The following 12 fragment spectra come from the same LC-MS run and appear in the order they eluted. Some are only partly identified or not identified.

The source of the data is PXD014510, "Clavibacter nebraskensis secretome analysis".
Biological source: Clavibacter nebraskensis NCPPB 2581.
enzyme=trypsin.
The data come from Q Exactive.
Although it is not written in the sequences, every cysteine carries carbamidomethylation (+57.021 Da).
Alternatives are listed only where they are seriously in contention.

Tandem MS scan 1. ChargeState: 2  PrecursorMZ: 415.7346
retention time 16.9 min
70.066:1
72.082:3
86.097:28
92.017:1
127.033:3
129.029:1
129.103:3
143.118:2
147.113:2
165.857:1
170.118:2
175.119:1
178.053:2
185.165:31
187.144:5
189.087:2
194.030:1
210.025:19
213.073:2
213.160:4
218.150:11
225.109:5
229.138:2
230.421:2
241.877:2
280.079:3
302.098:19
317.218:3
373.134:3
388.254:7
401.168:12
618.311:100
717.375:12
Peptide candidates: {"IVDDAVAK": 0.99}
Annotated peaks:
ion	m/z
y1+ +K	147.113
y2+ +A	218.150
y3+ +V	317.218
y4+ +A	388.254
y6+ +DD	618.311
y7+ +V	717.375
b2+ +IV	213.160
y1-H2O+	129.103
a2+	185.165
int. DDA	302.098
int. VDDA	401.168
imm(V)	72.082
imm(L/I)	86.097

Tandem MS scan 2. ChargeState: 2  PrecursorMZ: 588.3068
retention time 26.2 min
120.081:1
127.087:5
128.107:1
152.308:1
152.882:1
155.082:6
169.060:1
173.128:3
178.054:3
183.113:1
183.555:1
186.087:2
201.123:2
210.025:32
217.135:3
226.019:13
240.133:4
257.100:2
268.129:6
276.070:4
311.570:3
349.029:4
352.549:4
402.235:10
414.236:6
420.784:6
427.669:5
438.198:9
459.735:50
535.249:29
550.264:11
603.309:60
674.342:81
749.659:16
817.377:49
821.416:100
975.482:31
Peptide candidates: {"VTGPFASNPSAK": 0.99}
Annotated peaks:
ion	m/z
y4+	402.235
y6+ +SN	603.309
y7+ +A	674.342
y8+ +F	821.416
y9++ +P	459.735
y10+ +G	975.482
b2+ +VT	201.123
b2-H2O+	183.113
b3-H2O+	240.133
a2+	173.128
int. GP-CO	127.087
int. GP	155.082
imm(F)	120.081

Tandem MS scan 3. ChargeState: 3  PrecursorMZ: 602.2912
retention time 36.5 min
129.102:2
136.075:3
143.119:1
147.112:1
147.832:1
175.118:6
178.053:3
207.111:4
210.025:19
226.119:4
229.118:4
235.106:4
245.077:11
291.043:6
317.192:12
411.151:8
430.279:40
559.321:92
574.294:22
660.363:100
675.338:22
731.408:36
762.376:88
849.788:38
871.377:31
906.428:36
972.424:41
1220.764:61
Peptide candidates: {"DETTIVEGGGDATEIAAR": 0.90}
Annotated peaks:
ion	m/z
y1+ +R	175.118
y3+ +AA	317.192
y4+ +I	430.279
y5+ +E	559.321
y6+ +T	660.363
y7+ +A	731.408
b2+ +DE	245.077
int. VE	229.118

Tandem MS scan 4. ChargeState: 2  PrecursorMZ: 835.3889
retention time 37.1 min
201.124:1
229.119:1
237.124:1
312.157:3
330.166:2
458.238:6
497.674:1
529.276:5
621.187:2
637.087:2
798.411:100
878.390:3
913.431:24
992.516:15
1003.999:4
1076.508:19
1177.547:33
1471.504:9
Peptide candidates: {"DLTYTYDPTAAPGER": 0.99}
Annotated peaks:
ion	m/z
y4+	458.238
y5+ +A	529.276
y8+ +PTA	798.411
y9+ +D	913.431
y10+ +Y	1076.508
y11+ +T	1177.547
b2+ +DL	229.119
b3+ +T	330.166
b3-H2O+	312.157
a2+	201.124

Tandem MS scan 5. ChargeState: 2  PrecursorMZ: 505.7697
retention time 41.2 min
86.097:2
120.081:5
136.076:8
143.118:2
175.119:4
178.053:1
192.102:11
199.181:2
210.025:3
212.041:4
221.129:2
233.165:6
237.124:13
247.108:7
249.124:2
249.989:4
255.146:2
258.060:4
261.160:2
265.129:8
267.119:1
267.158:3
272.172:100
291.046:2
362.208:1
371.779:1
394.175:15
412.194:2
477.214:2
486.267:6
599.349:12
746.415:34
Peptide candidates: {"YTFIVDPR": 0.99}
Annotated peaks:
ion	m/z
y1+ +R	175.119
y2+ +P	272.172
y4+ +VD	486.267
y5+ +I	599.349
y6+ +F	746.415
b3+ +YTF	412.194
y2-NH3+	255.146
b2-H2O+	247.108
b3-H2O+	394.175
a2+	237.124
int. TF-CO	221.129
int. FI-CO	233.165
int. TF	249.124
int. FI	261.160
int. TFI	362.208
imm(L/I)	86.097
imm(F)	120.081
imm(Y)	136.076

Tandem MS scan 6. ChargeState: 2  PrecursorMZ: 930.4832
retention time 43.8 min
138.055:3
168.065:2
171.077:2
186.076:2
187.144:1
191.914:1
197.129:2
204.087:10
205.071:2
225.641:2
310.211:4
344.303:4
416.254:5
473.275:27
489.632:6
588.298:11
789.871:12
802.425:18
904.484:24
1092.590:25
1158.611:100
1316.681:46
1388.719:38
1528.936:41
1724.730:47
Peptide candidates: {"ITLTDGTGAEVTLDGPATK": 0.90}
Annotated peaks:
ion	m/z
y4+	416.254
y5+ +G	473.275
y6+ +D	588.298
y12+	1158.611
y14+ +GT	1316.681
b2-H2O+	197.129
b3-H2O+	310.211
a2+	187.144

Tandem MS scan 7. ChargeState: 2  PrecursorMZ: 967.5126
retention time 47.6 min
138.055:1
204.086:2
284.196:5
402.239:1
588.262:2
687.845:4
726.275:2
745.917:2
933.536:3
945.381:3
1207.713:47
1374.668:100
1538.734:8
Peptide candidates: {"LAVLYPDGGDVTTSDLVAK": 0.60}
Annotated peaks:
ion	m/z
y9+	933.536
y14+	1374.668
y14++	687.845
b3+ +LAV	284.196

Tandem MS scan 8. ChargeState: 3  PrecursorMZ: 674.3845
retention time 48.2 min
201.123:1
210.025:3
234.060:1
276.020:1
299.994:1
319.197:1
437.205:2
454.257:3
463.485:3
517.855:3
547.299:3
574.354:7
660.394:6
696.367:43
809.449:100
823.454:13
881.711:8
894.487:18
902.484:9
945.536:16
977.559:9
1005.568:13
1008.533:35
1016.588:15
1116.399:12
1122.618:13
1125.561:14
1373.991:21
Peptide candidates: {"VVRPEDLPVAGNSLAALTAK": 0.90}
Annotated peaks:
ion	m/z
y3+ +TAK	319.197
y6+ +AAL	574.354
y10+	945.536
b6+	696.367
b7+ +L	809.449
b9+ +PV	1005.568
y2-NH3+	201.123

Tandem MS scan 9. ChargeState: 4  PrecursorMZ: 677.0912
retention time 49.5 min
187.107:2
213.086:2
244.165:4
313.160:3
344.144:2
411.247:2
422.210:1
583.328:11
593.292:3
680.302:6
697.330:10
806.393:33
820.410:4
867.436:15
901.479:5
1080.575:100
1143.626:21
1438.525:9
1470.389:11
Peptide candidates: {"WNDPAIVALNPDATM[+15.9949]PDATITAVHR": 0.90}
Annotated peaks:
ion	m/z
y3+ +VHR	411.247
y5+ +TA	583.328
y10+	1080.575
y15++	806.393
b6+	697.330
b8+ +VA	867.436
b6-NH3+	680.302
int. DP	213.086

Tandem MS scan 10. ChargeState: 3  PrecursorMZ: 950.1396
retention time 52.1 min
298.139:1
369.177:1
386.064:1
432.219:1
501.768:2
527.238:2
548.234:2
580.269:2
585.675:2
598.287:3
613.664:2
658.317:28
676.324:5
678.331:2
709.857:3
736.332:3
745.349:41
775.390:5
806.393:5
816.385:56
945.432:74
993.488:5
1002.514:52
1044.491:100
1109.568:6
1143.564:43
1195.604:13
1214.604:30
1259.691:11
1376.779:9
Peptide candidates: {"IKVGDEFVGYSPEAAAAVVEASPEAEGR": 0.90}
Annotated peaks:
ion	m/z
y4+	432.219
y6+ +PE	658.317
y7+ +S	745.349
y8+ +A	816.385
y9+ +E	945.432
y10+ +V	1044.491
y11+ +V	1143.564
y12+ +A	1214.604
b11+	1195.604
int. PEA	298.139
int. PEAA	369.177

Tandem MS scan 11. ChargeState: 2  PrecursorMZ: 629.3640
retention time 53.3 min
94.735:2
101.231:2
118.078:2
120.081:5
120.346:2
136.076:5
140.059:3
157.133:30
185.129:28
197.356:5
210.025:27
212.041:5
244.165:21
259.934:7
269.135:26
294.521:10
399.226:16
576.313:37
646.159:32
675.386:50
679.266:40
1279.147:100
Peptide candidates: {"ALVDALVGAGFPK": 0.90}
Annotated peaks:
ion	m/z
y2+ +PK	244.165
y6+	576.313
y7+ +V	675.386
b2+ +AL	185.129
b4+ +VD	399.226
a2+	157.133
imm(F)	120.081

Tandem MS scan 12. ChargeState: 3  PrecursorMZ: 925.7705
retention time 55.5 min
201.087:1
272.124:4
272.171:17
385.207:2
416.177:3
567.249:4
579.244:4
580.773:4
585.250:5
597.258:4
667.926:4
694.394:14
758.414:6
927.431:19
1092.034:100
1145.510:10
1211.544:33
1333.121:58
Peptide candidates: {"AEALPSGDLDYGYLVDDADTPLPDPR": 0.60}
Annotated peaks:
ion	m/z
y2+ +PR	272.171
y6+	694.394
y11+	1211.544
b2+ +AE	201.087
b3+ +A	272.124
b4+ +L	385.207
int. PSGDLD	585.250